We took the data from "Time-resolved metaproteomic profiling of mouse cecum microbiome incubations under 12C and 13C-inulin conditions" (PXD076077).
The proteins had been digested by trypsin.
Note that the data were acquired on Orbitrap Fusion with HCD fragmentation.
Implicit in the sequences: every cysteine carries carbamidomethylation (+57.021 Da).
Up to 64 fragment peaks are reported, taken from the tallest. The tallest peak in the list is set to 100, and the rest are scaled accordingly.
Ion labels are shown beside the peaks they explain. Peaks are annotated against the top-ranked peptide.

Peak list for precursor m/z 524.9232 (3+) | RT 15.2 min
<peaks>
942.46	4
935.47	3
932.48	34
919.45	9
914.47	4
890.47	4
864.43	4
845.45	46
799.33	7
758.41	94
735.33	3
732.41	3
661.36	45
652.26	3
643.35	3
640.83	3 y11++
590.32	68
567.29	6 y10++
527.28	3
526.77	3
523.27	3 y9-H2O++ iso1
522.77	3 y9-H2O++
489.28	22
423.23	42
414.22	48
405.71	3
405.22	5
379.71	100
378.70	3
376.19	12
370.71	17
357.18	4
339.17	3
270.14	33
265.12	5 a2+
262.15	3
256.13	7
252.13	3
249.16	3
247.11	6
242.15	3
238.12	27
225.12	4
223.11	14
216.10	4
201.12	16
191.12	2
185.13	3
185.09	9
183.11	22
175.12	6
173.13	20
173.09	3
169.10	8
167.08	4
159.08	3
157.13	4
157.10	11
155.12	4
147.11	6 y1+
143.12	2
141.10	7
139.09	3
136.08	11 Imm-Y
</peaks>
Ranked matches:
* EYFAETNETVNKK	good
Theoretical neutral mass: 1571.7468 Da | Matched intensity: 4% | Cleavages seen: 3 of 12 | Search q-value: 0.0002